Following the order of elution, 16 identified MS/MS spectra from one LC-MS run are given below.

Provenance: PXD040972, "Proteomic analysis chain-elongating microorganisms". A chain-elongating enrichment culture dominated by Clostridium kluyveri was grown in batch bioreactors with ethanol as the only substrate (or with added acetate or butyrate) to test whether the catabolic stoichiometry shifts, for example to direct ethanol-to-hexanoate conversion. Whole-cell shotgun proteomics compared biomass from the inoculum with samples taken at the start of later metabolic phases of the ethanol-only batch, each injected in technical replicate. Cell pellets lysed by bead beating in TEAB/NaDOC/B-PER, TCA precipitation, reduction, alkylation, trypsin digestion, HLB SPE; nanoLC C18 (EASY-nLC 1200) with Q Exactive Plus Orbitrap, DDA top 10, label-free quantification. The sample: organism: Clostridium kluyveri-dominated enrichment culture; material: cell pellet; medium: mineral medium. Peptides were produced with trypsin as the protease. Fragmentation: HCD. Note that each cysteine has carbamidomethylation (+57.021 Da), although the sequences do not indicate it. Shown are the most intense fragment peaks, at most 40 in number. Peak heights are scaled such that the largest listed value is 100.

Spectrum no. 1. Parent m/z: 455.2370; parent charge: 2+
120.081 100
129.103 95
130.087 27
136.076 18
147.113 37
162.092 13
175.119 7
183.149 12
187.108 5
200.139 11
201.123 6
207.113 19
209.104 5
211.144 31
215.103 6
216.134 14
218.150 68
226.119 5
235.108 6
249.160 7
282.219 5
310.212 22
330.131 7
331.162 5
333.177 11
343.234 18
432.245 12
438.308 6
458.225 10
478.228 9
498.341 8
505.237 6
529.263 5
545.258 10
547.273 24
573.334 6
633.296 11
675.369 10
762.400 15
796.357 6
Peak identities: 120.08 immonium F, 129.10 y1-H2O, 130.09 y1-NH3, 147.11 y1, 187.11 int. DV-CO, 200.14 y2-H2O, 201.12 y2-NH3, 207.11 a2, 215.10 int. DV, 216.13 int. SK, 218.15 y2, 235.11 b2, 330.13 int. DVD, 331.16 int. SKD, 333.18 y3, 432.25 y4, 458.23 int. KDVD, 478.23 b4, 529.26 y5-H2O, 547.27 y5, 675.37 y6, 762.40 y7
Best candidate: FSKDVDAK
Confidence: secure, 99%
Calculated monoisotopic mass: 908.4603 Da | Error: -1.0 ppm | Share of listed intensity explained: 72%

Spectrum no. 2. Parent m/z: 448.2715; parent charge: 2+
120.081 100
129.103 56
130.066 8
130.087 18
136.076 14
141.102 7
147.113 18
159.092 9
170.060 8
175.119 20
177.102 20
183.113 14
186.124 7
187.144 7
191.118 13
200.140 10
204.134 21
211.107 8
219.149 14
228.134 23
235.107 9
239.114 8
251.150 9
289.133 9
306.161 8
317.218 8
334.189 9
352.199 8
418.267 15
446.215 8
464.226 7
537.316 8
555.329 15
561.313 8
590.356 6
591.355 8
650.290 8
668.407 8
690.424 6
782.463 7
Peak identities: 129.10 y1-H2O, 130.09 y1-NH3, 147.11 y1, 186.12 y2-H2O, 200.14 a2, 204.13 y2, 211.11 b2-NH3, 228.13 b2, 317.22 y3, 334.19 int. IHT-H2O, 352.20 int. IHT, 418.27 y4, 537.32 y5-H2O, 555.33 y5, 561.31 b5-H2O, 668.41 y6
Best candidate: LNIHTIGK
Confidence: secure, 99%
Calculated monoisotopic mass: 894.5287 Da | Error: -0.3 ppm | Share of listed intensity explained: 42%

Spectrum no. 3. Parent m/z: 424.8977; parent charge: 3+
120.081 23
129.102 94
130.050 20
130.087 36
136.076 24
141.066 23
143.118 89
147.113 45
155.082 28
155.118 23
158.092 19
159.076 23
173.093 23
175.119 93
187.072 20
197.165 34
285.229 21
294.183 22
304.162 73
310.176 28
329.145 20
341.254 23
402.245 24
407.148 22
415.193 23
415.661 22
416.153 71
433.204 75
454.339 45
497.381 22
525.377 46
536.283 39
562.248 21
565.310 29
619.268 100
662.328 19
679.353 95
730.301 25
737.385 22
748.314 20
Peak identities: 158.09 y1-NH3, 175.12 y1, 304.16 y2, 341.25 b3, 415.19 y3-H2O, 433.20 y3, 454.34 b4, 497.38 a5, 525.38 b5, 562.25 y4, 619.27 y5, 730.30 y6-H2O, 748.31 y6
Best candidate: KIVLAEGEEER
Confidence: secure, 99%
Calculated monoisotopic mass: 1271.6721 Da | Error: -0.7 ppm | Share of listed intensity explained: 38%

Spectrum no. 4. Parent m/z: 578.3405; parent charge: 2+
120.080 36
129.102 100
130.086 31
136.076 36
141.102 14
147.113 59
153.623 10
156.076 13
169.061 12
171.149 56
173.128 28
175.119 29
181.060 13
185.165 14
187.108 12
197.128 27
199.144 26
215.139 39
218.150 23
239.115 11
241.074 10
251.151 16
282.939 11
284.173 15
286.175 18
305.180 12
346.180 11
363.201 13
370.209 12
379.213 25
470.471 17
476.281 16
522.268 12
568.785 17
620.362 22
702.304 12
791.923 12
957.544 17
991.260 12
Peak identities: 129.10 y1-H2O, 130.09 y1-NH3, 147.11 y1, 171.15 a2, 199.14 b2, 218.15 y2, 286.18 b3, 305.18 y3, 370.21 y7-H2O 2+, 379.21 y7 2+, 620.36 y6, 957.54 y9
Best candidate: VVSIHTTISAK
Confidence: secure, 99%
Calculated monoisotopic mass: 1154.6659 Da | Error: +0.5 ppm | Share of listed intensity explained: 46%

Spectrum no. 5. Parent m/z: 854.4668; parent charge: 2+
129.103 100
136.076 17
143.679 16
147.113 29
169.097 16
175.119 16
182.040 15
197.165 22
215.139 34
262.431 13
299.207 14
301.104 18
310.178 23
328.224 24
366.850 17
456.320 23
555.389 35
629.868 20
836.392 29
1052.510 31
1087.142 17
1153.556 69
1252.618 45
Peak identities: 129.10 y1-H2O, 136.08 immonium Y, 147.11 y1, 215.14 int. TL, 310.18 y2, 328.22 int. TLI, 456.32 b4, 555.39 b5, 1052.51 y9, 1153.56 y10, 1252.62 y11
Best candidate: KTLIVTAESNQNVYK
Confidence: probable, 90%
Calculated monoisotopic mass: 1706.9203 Da | Error: -0.7 ppm | Share of listed intensity explained: 67%

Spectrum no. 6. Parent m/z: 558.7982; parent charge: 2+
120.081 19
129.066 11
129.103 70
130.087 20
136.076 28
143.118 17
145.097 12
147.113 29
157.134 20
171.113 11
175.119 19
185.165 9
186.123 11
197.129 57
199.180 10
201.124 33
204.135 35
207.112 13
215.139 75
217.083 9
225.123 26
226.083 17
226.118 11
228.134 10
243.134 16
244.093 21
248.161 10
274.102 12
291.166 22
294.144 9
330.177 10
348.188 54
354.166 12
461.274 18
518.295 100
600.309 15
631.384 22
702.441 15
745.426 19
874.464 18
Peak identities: 129.10 y1-H2O, 130.09 y1-NH3, 143.12 int. IG-CO, 147.11 y1, 171.11 int. IG, 186.12 y2-H2O, 204.14 y2, 215.14 a2, 225.12 b2-H2O, 226.08 int. EN-H2O, 228.13 int. NI, 243.13 b2, 244.09 int. EN, 291.17 y3, 330.18 y4-H2O, 348.19 y4, 354.17 b3-H2O, 461.27 y5, 518.30 y6, 631.38 y7, 745.43 y8, 874.46 y9
Best candidate: ELENIGLGSGK
Confidence: secure, 99%
Calculated monoisotopic mass: 1115.5823 Da | Error: -0.4 ppm | Share of listed intensity explained: 67%

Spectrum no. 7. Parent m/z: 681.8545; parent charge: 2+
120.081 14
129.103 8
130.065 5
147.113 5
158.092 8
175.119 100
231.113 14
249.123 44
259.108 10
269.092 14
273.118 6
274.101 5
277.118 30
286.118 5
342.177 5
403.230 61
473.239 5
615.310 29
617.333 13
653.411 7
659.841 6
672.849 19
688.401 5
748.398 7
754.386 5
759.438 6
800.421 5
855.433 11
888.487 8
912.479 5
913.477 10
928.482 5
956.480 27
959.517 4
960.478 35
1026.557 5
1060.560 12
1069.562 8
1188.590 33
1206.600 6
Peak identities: 120.08 immonium F, 158.09 y1-NH3, 175.12 y1, 249.12 a2, 259.11 b2-H2O, 273.12 y2-NH3, 277.12 b2, 403.23 y3, 473.24 b4-H2O, 615.31 y5, 617.33 y10 2+, 672.85 p-H2O 2+, 748.40 b6, 754.39 y6-NH3, 855.43 y7-NH3, 956.48 y8-NH3, 960.48 b8, 1069.56 y9-NH3, 1188.59 b10
Best candidate: EFITTRPDIDR
Confidence: secure, 99%
Calculated monoisotopic mass: 1361.6939 Da | Error: +0.4 ppm | Share of listed intensity explained: 76%

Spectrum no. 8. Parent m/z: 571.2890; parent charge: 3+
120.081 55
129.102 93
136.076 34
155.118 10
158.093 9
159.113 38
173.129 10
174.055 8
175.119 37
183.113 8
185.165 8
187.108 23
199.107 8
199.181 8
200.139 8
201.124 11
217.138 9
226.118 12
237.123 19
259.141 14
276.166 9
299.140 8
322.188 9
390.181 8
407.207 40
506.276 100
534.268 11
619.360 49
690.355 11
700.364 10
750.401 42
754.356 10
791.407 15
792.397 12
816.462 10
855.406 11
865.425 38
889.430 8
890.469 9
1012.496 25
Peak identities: 120.08 immonium F, 158.09 y1-NH3, 175.12 y1, 183.11 b2-NH3, 200.14 b2, 259.14 y2-NH3, 276.17 y2, 390.18 y3-NH3, 407.21 y3, 506.28 y4, 619.36 y5, 700.36 b6, 750.40 y6, 865.43 y7, 1012.50 y8
Best candidate: KAEQDKFDMIVMTR
Confidence: secure, 99%
Calculated monoisotopic mass: 1710.8433 Da | Error: +1.1 ppm | Share of listed intensity explained: 53%

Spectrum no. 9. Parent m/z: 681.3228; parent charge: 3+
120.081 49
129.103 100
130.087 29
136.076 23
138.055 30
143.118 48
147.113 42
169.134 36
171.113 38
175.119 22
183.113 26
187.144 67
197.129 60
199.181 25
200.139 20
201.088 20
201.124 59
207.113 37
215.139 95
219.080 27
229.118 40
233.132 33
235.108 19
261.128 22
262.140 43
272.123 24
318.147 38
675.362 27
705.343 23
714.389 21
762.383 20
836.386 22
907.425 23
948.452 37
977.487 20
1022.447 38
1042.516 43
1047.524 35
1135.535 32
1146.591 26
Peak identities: 120.08 immonium F, 129.10 y1-H2O, 130.09 y1-NH3, 143.12 a2, 147.11 y1, 171.11 b2, 262.14 y2, 318.15 b3, 1042.52 y10
Best candidate: VAM[Oxidation]LSFSTM[Oxidation]GSASHELVDK
Confidence: probable, 90%
Calculated monoisotopic mass: 2040.9496 Da | Error: -1.5 ppm | Share of listed intensity explained: 30%

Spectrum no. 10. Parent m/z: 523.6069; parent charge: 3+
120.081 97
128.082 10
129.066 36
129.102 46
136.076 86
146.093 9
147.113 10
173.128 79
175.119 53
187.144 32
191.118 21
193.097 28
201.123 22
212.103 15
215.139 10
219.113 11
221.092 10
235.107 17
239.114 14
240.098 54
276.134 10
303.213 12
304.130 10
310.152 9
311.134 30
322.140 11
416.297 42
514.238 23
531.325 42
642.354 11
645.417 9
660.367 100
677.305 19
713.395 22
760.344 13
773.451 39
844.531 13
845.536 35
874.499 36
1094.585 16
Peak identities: 120.08 immonium F, 136.08 immonium Y, 175.12 y1, 187.14 int. TI-CO, 191.12 int. AF-CO, 193.10 int. GY-CO, 215.14 int. TI, 219.11 int. AF, 221.09 int. GY, 239.11 b2-H2O, 240.10 b2-NH3, 276.13 int. AFG, 303.21 y2, 304.13 int. GYT-H2O, 310.15 b3-H2O, 311.13 b3-NH3, 322.14 int. GYT, 416.30 y3, 514.24 b5-H2O, 531.33 y4, 642.35 y5-H2O, 660.37 y5, 677.31 b6-H2O, 773.45 y6, 874.50 y7, 1094.59 y9
Best candidate: QQAFGYTIEDLKR
Confidence: secure, 99%
Calculated monoisotopic mass: 1567.7995 Da | Error: -0.4 ppm | Share of listed intensity explained: 71%

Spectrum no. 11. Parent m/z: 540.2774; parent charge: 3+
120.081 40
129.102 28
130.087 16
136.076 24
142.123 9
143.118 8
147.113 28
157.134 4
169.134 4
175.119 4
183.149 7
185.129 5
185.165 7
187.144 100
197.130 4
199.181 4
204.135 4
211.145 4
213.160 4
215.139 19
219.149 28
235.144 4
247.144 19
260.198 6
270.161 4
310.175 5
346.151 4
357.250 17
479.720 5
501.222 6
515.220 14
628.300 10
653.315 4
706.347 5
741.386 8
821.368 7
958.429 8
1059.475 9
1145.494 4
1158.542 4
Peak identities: 120.08 immonium F, 129.10 y1-H2O, 130.09 y1-NH3, 147.11 y1, 157.13 int. AL-CO, 185.13 int. AL, 185.17 int. IV-CO, 187.14 a2, 197.13 b2-H2O, 213.16 int. IV, 215.14 b2, 219.15 int. VF-CO, 247.14 int. VF, 260.20 y2, 479.72 y8 2+, 653.32 y11 2+, 706.35 y6, 821.37 y7, 958.43 y8, 1059.48 y9, 1158.54 y10
Best candidate: TIVFVTHDMDEALK
Confidence: secure, 99%
Calculated monoisotopic mass: 1617.8072 Da | Error: +1.9 ppm | Share of listed intensity explained: 71%

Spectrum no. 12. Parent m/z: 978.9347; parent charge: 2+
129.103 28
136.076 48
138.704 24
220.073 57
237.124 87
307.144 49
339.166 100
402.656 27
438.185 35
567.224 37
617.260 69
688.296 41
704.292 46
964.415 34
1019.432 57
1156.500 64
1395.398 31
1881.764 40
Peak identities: 129.10 y1-H2O, 136.08 immonium Y, 307.14 y2, 339.17 b3, 438.19 y3, 567.22 y4, 617.26 b5, 688.30 b6, 704.29 y5, 1019.43 y8, 1156.50 y9
Best candidate: [Gln->pyro-Glu]-QLNYDAIHDTVHEMCK
Confidence: secure, 99%
Calculated monoisotopic mass: 1955.8506 Da | Error: +2.2 ppm | Share of listed intensity explained: 66%

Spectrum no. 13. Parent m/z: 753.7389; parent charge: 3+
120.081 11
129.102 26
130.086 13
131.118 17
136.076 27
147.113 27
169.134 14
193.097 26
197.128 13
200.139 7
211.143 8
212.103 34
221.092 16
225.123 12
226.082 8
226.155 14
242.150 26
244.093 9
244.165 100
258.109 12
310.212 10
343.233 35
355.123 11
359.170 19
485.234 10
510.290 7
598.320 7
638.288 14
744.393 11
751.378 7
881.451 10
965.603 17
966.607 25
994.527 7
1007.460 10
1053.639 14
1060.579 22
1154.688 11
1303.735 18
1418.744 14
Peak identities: 120.08 immonium F, 129.10 y1-H2O, 130.09 y1-NH3, 147.11 y1, 225.12 b2-NH3, 226.16 y2-H2O, 242.15 b2, 244.17 y2, 310.21 int. PIV, 359.17 int. PNF, 485.23 b4, 598.32 b5, 744.39 y8, 881.45 y9, 994.53 y10, 1303.74 y13
Best candidate: IQENLPNFPIVLHGASAVDPK
Confidence: probable, 90%
Calculated monoisotopic mass: 2258.2059 Da | Error: -4.9 ppm | Share of listed intensity explained: 46%

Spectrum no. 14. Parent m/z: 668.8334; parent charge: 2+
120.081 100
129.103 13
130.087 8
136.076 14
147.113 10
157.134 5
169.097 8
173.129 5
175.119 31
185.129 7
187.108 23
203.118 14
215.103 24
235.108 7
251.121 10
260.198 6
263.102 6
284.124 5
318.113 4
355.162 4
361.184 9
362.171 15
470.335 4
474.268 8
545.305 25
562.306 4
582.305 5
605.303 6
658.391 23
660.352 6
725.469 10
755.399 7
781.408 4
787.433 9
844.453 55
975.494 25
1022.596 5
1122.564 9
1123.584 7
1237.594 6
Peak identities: 120.08 immonium F, 157.13 int. IA-CO, 175.12 y1, 185.13 int. IA, 187.11 a2, 215.10 b2, 235.11 int. DF-CO, 263.10 int. DF, 318.11 int. MGE, 361.18 y3, 362.17 b3, 474.27 y4, 545.31 y5, 658.39 y6, 787.43 y7, 844.45 y8, 975.49 y9, 1122.56 y10, 1237.59 y11
Best candidate: VDFMGEIALADR
Confidence: secure, 99%
Calculated monoisotopic mass: 1335.6493 Da | Error: +2.2 ppm | Share of listed intensity explained: 71%

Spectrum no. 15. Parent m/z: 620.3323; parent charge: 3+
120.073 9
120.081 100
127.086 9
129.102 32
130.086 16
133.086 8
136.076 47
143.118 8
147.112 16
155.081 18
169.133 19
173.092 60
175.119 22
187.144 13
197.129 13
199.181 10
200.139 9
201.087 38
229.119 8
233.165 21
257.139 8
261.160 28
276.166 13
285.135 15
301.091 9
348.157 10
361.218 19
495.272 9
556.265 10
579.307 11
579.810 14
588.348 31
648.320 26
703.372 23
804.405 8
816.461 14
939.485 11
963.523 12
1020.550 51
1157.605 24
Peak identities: 120.08 immonium F, 173.09 a2, 175.12 y1, 201.09 b2, 229.12 int. ID, 233.17 int. FL-CO, 261.16 int. FL, 348.16 b3, 361.22 y3, 579.31 y10 2+, 579.81 y10 2+ 13C, 588.35 y5, 703.37 y6, 816.46 y7, 963.52 y8, 1020.55 y9, 1157.61 y10
Best candidate: AEFLLQHGFIDNIVSR
Confidence: secure, 99%
Calculated monoisotopic mass: 1857.9737 Da | Error: +0.7 ppm | Share of listed intensity explained: 59%

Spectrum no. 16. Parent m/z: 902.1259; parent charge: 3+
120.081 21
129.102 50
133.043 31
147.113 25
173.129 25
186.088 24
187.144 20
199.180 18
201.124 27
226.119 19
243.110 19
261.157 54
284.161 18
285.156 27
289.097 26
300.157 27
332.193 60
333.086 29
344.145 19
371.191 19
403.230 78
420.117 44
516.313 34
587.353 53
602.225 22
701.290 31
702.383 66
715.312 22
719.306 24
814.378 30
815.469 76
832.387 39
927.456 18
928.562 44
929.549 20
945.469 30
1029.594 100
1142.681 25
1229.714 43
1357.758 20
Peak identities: 129.10 y1-H2O, 133.04 immonium C(cam), 147.11 y1, 173.13 int. SI-CO, 186.09 int. NA, 201.12 int. SI, 243.11 int. GNA, 261.16 y2, 285.16 int. LGN, 289.10 int. ACG, 300.16 int. LDA, 332.19 y3, 333.09 int. CGD, 371.19 int. DALA, 403.23 y4, 420.12 int. SCGD, 516.31 y5, 587.35 y6, 701.29 b7-H2O, 702.38 y7, 719.31 b7, 814.38 b8-H2O, 815.47 y8, 832.39 b8, 927.46 b9-H2O, 928.56 y9, 945.47 b9, 1029.59 y10, 1142.68 y11, 1229.71 y12, 1357.76 y14
Best candidate: VSCGDSIILGNACGASLTLLDALAANK
Confidence: secure, 99%
Calculated monoisotopic mass: 2703.3572 Da | Error: -0.5 ppm | Share of listed intensity explained: 87%